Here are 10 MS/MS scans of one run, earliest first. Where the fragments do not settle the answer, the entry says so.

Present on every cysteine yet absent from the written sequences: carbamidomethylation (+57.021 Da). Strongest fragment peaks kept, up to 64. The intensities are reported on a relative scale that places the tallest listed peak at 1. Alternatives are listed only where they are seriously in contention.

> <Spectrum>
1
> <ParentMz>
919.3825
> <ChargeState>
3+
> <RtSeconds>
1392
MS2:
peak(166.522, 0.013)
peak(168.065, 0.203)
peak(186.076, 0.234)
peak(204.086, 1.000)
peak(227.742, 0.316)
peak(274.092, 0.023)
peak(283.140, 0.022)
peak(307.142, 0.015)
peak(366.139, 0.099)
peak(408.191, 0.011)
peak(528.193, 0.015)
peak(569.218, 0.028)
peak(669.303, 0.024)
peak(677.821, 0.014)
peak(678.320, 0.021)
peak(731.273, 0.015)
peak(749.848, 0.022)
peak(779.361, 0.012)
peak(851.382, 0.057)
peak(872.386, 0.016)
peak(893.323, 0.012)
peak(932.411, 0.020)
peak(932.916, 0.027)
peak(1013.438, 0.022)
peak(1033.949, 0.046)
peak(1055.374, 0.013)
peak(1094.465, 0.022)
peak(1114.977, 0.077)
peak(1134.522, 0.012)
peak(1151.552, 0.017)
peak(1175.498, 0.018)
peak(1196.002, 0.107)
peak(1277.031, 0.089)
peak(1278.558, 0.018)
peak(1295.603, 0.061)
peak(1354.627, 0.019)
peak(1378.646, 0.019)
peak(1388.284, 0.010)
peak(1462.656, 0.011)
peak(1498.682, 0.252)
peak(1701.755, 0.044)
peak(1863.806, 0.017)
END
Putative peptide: GSPGQTVN[+1460.5288]FTCK
Probability: 0.90
Alternative assignments: none
Formula: C110H178N20O59S; Theoretical neutral mass: 2755.1264 Da; Precursor error: -0.3 ppm; Bond coverage: 4 of 11; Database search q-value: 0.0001; Precursor neutral mass: 2755.126 Da; Order taken from the database: G1-S2, P3-V7, N8-F9, C11-K12
Labelled peaks: HexNAc-2H2O oxonium 168.07, HexNAc-H2O oxonium 186.08, HexNAc oxonium 204.09, int(PGQ) 283.14, y2 307.14, HexHexNAc oxonium 366.14, y3 408.19, Hex2HexNAc oxonium 528.19, y5 669.30, Y1++ 749.85, Y2++ 851.38, Y3++ 932.41, Y3++ isotope 932.92, Y4++ 1013.44, Y5++ 1094.47, y10-NH3 1134.52, y10 1151.55, Y0 1295.60, Y1 1498.68, Y2 1701.76, Y3 1863.81

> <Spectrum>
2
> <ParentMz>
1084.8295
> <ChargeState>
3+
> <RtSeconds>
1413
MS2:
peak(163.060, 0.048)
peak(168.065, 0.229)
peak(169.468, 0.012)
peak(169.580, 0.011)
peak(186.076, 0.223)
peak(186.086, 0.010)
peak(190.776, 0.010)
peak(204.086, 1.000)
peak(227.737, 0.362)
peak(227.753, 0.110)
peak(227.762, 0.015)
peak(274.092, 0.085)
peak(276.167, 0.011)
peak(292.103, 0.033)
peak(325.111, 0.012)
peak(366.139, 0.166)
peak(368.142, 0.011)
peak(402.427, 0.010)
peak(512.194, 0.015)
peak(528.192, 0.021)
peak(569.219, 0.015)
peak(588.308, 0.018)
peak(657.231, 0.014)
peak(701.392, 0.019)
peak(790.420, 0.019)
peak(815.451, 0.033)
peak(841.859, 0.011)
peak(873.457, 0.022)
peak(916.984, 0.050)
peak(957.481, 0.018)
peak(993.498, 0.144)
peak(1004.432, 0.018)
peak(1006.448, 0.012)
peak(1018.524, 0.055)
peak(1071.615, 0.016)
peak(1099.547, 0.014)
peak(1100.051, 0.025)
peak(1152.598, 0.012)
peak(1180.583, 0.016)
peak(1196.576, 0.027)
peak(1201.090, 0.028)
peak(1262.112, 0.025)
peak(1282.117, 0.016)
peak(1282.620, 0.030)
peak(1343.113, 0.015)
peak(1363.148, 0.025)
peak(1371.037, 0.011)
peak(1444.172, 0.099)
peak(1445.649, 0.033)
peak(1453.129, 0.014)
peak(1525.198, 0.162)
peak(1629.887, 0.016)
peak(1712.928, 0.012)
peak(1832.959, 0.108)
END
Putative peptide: GKANSTGTLVITNPTR carrying about 1623 Da of N-glycan of unsettled composition
Probability: 0.90
Alternative assignments: none
Precursor neutral mass: 3251.467 Da
Labelled peaks: HexNAc-2H2O oxonium 168.07, HexNAc-H2O oxonium 186.08, int(AN) 186.09, HexNAc oxonium 204.09, y2 276.17, HexHexNAc oxonium 366.14, Hex2HexNAc oxonium 528.19, y5 588.31, y6 701.39, Y0++ 815.45, Y1++ 916.98, Y2++ 1018.52, y10 1071.62, Y3++ 1099.55, Y3++ isotope 1100.05, Y4++ 1180.58, Y0 1629.89, Y1 1832.96

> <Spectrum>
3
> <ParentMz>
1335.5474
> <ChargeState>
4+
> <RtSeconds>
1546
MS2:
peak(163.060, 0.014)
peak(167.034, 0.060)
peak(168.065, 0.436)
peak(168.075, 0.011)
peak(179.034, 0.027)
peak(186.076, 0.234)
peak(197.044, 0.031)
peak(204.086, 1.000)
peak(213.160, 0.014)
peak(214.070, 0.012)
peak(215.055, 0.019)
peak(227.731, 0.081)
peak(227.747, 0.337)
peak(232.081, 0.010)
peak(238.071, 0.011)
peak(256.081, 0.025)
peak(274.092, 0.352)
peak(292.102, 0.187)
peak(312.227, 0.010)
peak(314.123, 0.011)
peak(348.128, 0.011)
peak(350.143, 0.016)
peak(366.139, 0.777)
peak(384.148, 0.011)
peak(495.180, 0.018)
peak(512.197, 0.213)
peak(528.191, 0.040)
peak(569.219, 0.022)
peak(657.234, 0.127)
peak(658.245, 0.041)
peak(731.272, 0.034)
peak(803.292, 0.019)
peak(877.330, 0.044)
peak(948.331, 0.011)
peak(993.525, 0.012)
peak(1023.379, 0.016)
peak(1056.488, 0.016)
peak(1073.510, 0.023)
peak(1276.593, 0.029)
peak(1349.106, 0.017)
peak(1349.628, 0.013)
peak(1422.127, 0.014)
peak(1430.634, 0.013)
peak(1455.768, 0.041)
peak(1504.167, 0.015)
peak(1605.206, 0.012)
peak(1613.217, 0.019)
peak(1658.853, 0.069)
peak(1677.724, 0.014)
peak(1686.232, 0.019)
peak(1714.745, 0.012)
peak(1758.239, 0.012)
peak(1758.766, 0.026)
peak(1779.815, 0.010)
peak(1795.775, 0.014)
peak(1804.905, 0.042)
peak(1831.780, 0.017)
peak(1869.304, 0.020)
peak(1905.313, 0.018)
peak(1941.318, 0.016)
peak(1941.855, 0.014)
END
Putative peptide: VLVAPPSEEANTTK plus an N-glycan near 3883 Da; its composition is open
Probability: 0.90
Alternative assignments: none
Precursor neutral mass: 5338.160 Da
Labelled peaks: HexNAc-2H2O oxonium 168.07, HexNAc-H2O oxonium 186.08, HexNAc oxonium 204.09, b2 213.16, NeuAc-H2O oxonium 274.09, NeuAc oxonium 292.10, b3 312.23, HexHexNAc oxonium 366.14, HexHexNAcFuc oxonium 512.20, Hex2HexNAc oxonium 528.19, HexHexNAcNeuAc oxonium 657.23, b10 993.53, y10-NH3 1056.49, y10 1073.51, Y0 1455.77, Y1 1658.85, Y1+Fuc 1804.91

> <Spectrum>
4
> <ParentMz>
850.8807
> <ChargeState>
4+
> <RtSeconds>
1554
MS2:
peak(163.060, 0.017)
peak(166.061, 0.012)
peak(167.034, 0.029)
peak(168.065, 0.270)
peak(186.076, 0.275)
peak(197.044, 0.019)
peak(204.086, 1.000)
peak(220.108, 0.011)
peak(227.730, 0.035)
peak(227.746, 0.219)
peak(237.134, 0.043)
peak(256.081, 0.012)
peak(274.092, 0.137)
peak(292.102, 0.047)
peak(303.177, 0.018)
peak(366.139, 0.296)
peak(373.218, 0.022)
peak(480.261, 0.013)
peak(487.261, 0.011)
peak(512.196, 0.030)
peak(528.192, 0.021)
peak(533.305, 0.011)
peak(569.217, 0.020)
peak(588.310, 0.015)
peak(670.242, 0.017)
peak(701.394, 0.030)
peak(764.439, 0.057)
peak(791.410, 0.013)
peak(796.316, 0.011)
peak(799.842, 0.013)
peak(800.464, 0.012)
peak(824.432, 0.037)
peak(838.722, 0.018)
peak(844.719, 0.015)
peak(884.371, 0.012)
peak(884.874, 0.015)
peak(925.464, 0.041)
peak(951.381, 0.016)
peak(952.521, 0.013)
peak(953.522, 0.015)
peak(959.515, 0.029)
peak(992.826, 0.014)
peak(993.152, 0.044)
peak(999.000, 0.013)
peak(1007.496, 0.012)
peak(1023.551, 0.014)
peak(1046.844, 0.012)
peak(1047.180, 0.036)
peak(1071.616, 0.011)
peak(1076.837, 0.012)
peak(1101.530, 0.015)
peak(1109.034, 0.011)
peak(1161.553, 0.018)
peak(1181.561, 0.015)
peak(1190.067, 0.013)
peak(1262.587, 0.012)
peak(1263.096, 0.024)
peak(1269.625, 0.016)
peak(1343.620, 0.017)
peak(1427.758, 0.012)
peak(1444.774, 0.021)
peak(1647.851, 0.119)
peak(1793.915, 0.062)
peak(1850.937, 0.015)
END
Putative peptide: ANSTGTLVITNPTR carrying about 1956 Da of N-glycan of unsettled composition
Probability: 0.90
Alternative assignments: none
Precursor neutral mass: 3399.494 Da
Labelled peaks: HexNAc-2H2O oxonium 168.07, HexNAc-H2O oxonium 186.08, HexNAc oxonium 204.09, HexHexNAc oxonium 366.14, y3 373.22, y4 487.26, HexHexNAcFuc oxonium 512.20, Hex2HexNAc oxonium 528.19, y5 588.31, y6 701.39, y7 800.46, Y1++ 824.43, Y2+Fuc++ 999.00, y10 1071.62, Y0 1444.77, Y1 1647.85, Y1+Fuc 1793.92, Y2 1850.94

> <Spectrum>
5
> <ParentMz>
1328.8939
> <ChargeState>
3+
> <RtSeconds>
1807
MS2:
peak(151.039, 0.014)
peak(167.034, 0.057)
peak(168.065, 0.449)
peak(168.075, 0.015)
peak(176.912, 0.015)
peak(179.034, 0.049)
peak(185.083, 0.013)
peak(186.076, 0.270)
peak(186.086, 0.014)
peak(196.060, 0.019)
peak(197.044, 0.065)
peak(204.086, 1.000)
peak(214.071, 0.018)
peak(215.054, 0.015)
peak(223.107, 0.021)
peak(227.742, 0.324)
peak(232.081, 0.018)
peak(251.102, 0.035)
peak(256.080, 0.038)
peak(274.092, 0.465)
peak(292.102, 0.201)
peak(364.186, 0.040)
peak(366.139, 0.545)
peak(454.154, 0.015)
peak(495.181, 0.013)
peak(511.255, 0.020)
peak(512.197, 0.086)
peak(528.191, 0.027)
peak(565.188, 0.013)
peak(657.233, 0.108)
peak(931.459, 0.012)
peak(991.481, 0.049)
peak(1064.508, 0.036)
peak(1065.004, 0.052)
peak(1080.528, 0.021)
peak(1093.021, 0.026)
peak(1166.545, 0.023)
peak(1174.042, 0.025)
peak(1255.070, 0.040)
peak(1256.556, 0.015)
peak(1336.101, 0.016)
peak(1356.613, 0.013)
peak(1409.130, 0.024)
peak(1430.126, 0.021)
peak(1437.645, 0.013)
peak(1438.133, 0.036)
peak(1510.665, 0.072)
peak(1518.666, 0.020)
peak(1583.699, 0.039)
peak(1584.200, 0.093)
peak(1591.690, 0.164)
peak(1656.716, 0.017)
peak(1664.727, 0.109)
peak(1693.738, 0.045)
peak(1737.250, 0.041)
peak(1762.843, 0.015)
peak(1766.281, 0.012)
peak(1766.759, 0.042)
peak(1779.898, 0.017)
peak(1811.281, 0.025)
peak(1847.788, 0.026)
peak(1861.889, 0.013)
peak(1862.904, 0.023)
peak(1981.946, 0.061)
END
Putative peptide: SYIFIYDGNKNSTTR, glycosylated (about 2206 Da of glycan, composition uncertain)
Probability: 0.90
Alternative assignments: none
Precursor neutral mass: 3983.660 Da
Labelled peaks: HexNAc-2H2O oxonium 168.07, HexNAc-H2O oxonium 186.08, HexNAc oxonium 204.09, a2 223.11, b2 251.10, NeuAc-H2O oxonium 274.09, NeuAc oxonium 292.10, b3 364.19, HexHexNAc oxonium 366.14, b4 511.26, HexHexNAcFuc oxonium 512.20, Hex2HexNAc oxonium 528.19, HexHexNAcNeuAc oxonium 657.23, Y1++ 991.48, Y1+Fuc++ 1064.51, Y1+Fuc++ isotope 1065.00, Y2++ 1093.02, Y3++ 1174.04, Y4++ 1255.07, Y5++ 1336.10, Y1 1981.95

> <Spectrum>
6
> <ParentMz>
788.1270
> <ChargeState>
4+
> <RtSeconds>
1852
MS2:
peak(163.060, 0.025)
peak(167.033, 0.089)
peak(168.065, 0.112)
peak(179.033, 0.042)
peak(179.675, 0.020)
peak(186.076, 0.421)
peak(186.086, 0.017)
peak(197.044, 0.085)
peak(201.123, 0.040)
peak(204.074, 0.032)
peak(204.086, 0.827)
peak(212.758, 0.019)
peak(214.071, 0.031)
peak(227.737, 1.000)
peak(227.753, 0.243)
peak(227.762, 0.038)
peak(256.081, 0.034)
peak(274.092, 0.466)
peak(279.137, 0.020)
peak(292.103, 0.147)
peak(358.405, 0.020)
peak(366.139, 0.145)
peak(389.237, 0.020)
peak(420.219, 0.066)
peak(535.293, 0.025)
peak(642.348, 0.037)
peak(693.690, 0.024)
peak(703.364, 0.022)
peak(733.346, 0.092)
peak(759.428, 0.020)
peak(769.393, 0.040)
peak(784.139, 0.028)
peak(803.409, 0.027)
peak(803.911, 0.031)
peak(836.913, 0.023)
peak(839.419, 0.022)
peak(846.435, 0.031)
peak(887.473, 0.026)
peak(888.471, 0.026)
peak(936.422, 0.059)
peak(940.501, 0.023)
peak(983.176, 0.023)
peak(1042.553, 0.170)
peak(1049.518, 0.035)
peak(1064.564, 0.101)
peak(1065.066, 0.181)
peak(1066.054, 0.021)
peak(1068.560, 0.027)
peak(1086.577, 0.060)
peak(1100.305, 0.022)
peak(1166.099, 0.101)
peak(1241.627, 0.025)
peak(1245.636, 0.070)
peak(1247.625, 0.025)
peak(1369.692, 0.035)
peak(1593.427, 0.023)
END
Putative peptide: none found
Precursor neutral mass: 3148.479 Da

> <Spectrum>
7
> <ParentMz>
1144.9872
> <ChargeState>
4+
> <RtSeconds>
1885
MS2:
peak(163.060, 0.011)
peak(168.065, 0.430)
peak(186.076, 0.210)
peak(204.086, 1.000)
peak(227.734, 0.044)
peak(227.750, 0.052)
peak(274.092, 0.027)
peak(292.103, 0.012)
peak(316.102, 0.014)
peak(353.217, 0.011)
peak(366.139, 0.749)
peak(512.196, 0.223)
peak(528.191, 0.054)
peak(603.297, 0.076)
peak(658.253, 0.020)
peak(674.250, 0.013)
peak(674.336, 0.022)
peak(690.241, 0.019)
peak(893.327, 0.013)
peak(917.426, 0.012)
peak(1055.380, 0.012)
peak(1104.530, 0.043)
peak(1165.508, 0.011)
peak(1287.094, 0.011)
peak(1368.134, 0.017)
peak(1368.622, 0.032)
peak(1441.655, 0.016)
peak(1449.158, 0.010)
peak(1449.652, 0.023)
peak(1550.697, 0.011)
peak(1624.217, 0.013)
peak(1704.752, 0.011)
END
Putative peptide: AVISLLNETM[+15.9949]NEAPEETK with an N-glycan of about 2571 Da, composition not settled, taking the precursor as the M+1 isotope peak
Probability: 0.90
Alternative assignments: none
Precursor neutral mass: 4575.920 Da
Labelled peaks: HexNAc-2H2O oxonium 168.07, HexNAc-H2O oxonium 186.08, HexNAc oxonium 204.09, NeuAc-H2O oxonium 274.09, NeuAc oxonium 292.10, b4-H2O 353.22, HexHexNAc oxonium 366.14, HexHexNAcFuc oxonium 512.20, Hex2HexNAc oxonium 528.19, y5 603.30, y6 674.34, y8 917.43, Y1++ 1104.53, y10 1165.51, Y3++ 1287.09, Y4++ 1368.13, Y5++ 1449.16, Y5++ isotope 1449.65, y15-NH3 1704.75

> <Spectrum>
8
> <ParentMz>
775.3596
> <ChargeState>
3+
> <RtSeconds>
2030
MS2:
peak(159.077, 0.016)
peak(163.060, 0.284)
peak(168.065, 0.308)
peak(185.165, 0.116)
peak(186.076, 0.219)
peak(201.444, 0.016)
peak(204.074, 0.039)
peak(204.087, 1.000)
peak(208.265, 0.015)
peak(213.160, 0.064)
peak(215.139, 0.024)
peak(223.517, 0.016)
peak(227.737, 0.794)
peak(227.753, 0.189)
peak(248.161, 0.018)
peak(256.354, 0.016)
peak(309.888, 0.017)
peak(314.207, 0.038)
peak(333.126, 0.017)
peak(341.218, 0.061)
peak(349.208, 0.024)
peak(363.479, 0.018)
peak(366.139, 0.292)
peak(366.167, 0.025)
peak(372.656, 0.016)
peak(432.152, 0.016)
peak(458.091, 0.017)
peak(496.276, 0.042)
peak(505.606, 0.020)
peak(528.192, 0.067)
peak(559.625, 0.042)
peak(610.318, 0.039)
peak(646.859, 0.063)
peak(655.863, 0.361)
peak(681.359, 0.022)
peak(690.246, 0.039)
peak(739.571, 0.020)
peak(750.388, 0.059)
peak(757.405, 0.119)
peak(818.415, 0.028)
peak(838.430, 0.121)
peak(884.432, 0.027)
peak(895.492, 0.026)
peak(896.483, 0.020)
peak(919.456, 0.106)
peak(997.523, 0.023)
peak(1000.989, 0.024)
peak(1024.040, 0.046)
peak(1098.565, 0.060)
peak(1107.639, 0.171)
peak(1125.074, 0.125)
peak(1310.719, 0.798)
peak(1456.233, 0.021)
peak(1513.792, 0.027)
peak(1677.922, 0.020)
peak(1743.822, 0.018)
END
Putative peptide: VLTLAN[+1216.4229]FTTK
Probability: 0.90
Alternative assignments: none
Formula: C97H162N14O50; Theoretical neutral mass: 2323.0564 Da; Precursor error: +0.2 ppm; Bond coverage: 7 of 9; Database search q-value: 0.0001; Precursor neutral mass: 2323.057 Da; Order taken from the database: V1-L2, T9-K10
Labelled peaks: HexNAc-2H2O oxonium 168.07, a2 185.17, HexNAc-H2O oxonium 186.08, HexNAc oxonium 204.09, b2 213.16, int(LT) 215.14, y2 248.16, b3 314.21, y3 349.21, HexHexNAc oxonium 366.14, y4 496.28, Hex2HexNAc oxonium 528.19, y5 610.32, Y1++ 655.86, y6 681.36, Y2++ 757.41, Y3++ 838.43, y8 895.49, Y4++ 919.46, Y0 1107.64, Y1 1310.72, Y2 1513.79

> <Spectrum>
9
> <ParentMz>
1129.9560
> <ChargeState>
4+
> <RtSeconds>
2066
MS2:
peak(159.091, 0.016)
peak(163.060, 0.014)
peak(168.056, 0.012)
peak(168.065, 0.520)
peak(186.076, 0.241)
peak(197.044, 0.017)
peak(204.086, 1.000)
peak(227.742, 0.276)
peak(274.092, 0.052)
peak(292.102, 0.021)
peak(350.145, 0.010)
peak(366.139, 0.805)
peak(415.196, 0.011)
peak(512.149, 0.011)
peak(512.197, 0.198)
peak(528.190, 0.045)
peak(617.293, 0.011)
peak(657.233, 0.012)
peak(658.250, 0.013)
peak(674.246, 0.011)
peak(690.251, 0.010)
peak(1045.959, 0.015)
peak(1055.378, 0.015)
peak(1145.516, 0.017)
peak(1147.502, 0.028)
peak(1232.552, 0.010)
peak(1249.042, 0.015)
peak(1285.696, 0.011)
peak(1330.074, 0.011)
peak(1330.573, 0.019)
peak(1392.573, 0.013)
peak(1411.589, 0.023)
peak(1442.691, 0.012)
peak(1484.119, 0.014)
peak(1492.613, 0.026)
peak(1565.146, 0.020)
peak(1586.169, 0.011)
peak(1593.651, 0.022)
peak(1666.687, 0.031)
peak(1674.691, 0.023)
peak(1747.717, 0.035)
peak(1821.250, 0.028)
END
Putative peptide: LDWLGN[+2424.8671]CSGLNDESYGYK as its M+1 isotope
Probability: 0.90
Alternative assignments: none
Formula: C184H283N29O99S; Theoretical neutral mass: 4514.7723 Da; Bond coverage: 5 of 17; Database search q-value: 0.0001; Precursor neutral mass: 4515.795 Da (M+1 peak); Order taken from the database: L1-W3, L4-N6, G9-E13, S14-K18
Labelled peaks: imm W 159.09, HexNAc-2H2O oxonium 168.07, HexNAc-H2O oxonium 186.08, HexNAc oxonium 204.09, NeuAc-H2O oxonium 274.09, NeuAc oxonium 292.10, HexHexNAc oxonium 366.14, b3 415.20, HexHexNAcFuc oxonium 512.20, Hex2HexNAc oxonium 528.19, y5 617.29, HexHexNAcNeuAc oxonium 657.23, Y0++ 1045.96, y10 1145.52, Y1++ 1147.50, y11 1232.55, Y2++ 1249.04, Y3++ 1330.07, Y3++ isotope 1330.57, y12 1392.57

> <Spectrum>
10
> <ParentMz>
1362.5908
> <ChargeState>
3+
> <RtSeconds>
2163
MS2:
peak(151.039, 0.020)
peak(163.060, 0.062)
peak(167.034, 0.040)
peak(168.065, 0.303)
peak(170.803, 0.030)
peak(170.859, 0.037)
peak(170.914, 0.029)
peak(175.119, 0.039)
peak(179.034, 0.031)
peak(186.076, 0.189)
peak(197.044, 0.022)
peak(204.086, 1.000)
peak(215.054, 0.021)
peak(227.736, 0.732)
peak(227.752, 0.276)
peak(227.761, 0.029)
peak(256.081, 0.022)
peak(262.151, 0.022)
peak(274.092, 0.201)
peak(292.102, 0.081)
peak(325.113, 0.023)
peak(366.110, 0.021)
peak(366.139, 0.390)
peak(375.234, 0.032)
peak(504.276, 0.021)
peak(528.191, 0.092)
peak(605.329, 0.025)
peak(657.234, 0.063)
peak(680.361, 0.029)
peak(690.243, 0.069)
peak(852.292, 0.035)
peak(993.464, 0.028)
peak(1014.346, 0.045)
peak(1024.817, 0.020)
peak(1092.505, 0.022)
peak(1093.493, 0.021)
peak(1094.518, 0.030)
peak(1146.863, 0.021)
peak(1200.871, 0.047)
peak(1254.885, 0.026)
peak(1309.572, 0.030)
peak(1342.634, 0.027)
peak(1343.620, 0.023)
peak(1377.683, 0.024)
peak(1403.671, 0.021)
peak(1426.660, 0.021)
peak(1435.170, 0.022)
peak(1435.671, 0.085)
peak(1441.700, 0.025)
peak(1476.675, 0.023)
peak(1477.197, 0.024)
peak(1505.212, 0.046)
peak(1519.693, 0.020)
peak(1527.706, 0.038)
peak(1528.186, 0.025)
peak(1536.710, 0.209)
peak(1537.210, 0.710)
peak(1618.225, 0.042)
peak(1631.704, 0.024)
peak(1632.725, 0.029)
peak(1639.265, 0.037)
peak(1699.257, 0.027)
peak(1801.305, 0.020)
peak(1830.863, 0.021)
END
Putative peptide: GIASLTM[+15.9949]DTHEAVVGNYTCEVTELSR plus an N-glycan near 1216 Da; its composition is open
Probability: 0.90
Alternative assignments: none
Precursor neutral mass: 4084.751 Da
Labelled peaks: HexNAc-2H2O oxonium 168.07, y1 175.12, HexNAc-H2O oxonium 186.08, HexNAc oxonium 204.09, y2 262.15, HexHexNAc oxonium 366.14, y3 375.23, y4 504.28, Hex2HexNAc oxonium 528.19, y5 605.33, y8 993.46, Y1+++ 1024.82, Y2+++ 1092.51, y9 1094.52, b13 1342.63, Y0++ 1435.17, b14 1441.70, y13 1527.71, Y1++ 1536.71, Y1++ isotope 1537.21

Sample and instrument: The digestion used trypsin. These are HCD spectra.